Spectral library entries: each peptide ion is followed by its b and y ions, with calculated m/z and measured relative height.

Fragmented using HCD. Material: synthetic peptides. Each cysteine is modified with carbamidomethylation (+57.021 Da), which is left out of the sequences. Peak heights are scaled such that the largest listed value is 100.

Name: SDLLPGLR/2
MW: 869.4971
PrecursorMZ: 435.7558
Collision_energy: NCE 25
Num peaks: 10
175.119 2 y_1
203.066 9 b_2
221.642 6 y_4(2+)
316.150 45 b_3
345.224 2 y_3
429.234 5 b_4
442.277 100 y_4
555.361 19 y_5
668.445 15 y_6
783.472 1 y_7

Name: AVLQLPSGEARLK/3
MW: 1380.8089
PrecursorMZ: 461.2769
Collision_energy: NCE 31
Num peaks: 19
147.113 12 y_1
171.113 36 b_2
244.171 1 y_4(2+)
260.197 5 y_2
284.197 5 b_3
337.203 2 y_6(2+)
380.719 4 y_7(2+)
412.255 3 b_4
429.246 89 y_8(2+)
485.788 34 y_9(2+)
487.335 9 y_4
525.340 2 b_5
549.817 6 y_10(2+)
561.817 7 b_11(2+)
606.359 12 y_11(2+)
673.399 13 y_6
760.431 23 y_7
857.484 100 y_8
970.568 19 y_9

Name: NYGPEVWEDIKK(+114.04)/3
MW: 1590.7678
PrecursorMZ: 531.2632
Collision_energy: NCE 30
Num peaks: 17
261.156 29 y_1
278.114 51 b_2
335.135 18 b_3
389.251 43 y_2
466.745 11 y_6(2+)
502.335 41 y_3
516.280 5 y_7(2+)
561.230 15 b_5
617.362 60 y_4
629.327 44 y_9(2+)
657.838 23 y_10(2+)
660.299 20 b_6
746.404 71 y_5
846.378 4 b_7
932.484 100 y_6
1031.552 24 y_7
1160.595 8 y_8

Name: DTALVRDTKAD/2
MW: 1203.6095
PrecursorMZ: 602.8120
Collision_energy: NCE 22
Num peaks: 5
434.225 40 y_4
500.775 20 b_9(2+)
536.293 100 b_10(2+)
545.299 60 y_10(2+)
771.400 40 b_7

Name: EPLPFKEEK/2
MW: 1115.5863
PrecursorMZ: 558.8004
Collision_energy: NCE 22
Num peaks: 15
147.113 21 y_1
227.103 8 b_2
276.155 68 y_2
340.187 13 b_3
389.211 41 y_6(2+)
405.198 8 y_3
437.239 2 b_4
445.753 30 y_7(2+)
494.279 87 y_8(2+)
533.293 8 y_4
680.361 5 y_5
777.414 100 y_6
841.445 20 b_7
890.498 12 y_7
970.488 11 b_8

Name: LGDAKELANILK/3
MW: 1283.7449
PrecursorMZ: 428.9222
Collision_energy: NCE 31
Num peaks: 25
147.113 45 y_1
171.113 15 b_2
243.140 2 b_5(2+)
244.166 1 y_4(2+)
260.197 37 y_2
286.140 9 b_3
357.177 3 b_4
373.281 8 y_3
456.743 2 b_9(2+)
464.795 22 y_8(2+)
485.272 3 b_5
487.324 14 y_4
500.314 42 y_9(2+)
557.827 15 y_10(2+)
558.361 27 y_5
586.338 100 y_11(2+)
614.314 10 b_6
671.445 24 y_6
727.398 3 b_7
798.436 3 b_8
800.488 37 y_7
912.479 13 b_9
928.583 4 y_8
999.620 1 y_9
1025.563 3 b_10

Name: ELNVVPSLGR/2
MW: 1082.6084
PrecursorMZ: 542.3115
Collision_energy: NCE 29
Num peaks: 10
175.119 4 y_1
243.134 10 b_2
265.158 1 y_5(2+)
357.177 21 b_3
456.245 11 b_4
529.309 100 y_5
555.314 2 b_5
628.378 37 y_6
727.446 8 y_7
841.489 11 y_8

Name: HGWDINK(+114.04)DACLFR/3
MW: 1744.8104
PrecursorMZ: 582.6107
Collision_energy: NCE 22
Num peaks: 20
175.119 21 y_1
195.088 9 b_2
322.187 25 y_2
435.271 17 y_3
483.233 58 b_7(2+)
496.194 43 b_4
512.256 44 y_7(2+)
540.747 49 b_8(2+)
569.277 38 y_8(2+)
595.302 55 y_4
609.278 46 b_5
625.819 53 y_9(2+)
656.280 9 b_10(2+)
666.339 75 y_5
712.822 6 b_11(2+)
723.321 33 b_6
776.372 10 y_11(2+)
781.366 100 y_6
804.883 22 y_12(2+)
1023.504 10 y_7

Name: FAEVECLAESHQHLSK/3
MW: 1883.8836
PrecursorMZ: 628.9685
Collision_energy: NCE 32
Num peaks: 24
147.113 17 y_1
219.113 100 b_2
234.145 39 y_2
347.229 17 y_3
348.155 49 b_3
418.722 5 y_7(2+)
483.244 6 y_8(2+)
484.288 21 y_4
518.762 16 y_9(2+)
575.304 20 y_10(2+)
576.266 4 b_5
612.346 12 y_5
655.320 45 y_11(2+)
719.841 67 y_12(2+)
749.405 18 y_6
769.375 71 y_13(2+)
833.896 76 y_14(2+)
836.437 28 y_7
869.415 57 y_15(2+)
965.480 25 y_8
1036.517 54 y_9
1149.601 18 y_10
1309.632 11 y_11
1438.674 6 y_12

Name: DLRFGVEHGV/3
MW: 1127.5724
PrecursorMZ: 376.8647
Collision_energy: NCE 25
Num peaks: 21
118.086 1 y_1
175.108 3 y_2
193.113 4 b_3(2+)
221.108 1 y_4(2+)
229.118 4 b_2
270.642 6 y_5(2+)
295.158 5 b_5(2+)
299.153 2 y_6(2+)
312.167 10 y_3
372.687 3 y_7(2+)
385.219 13 b_3
441.209 37 y_4
450.738 100 y_8(2+)
477.743 2 b_8(2+)
506.254 3 b_9(2+)
507.280 21 y_9(2+)
532.288 3 b_4
540.278 11 y_5
589.309 27 b_5
597.299 12 y_6
744.367 3 y_7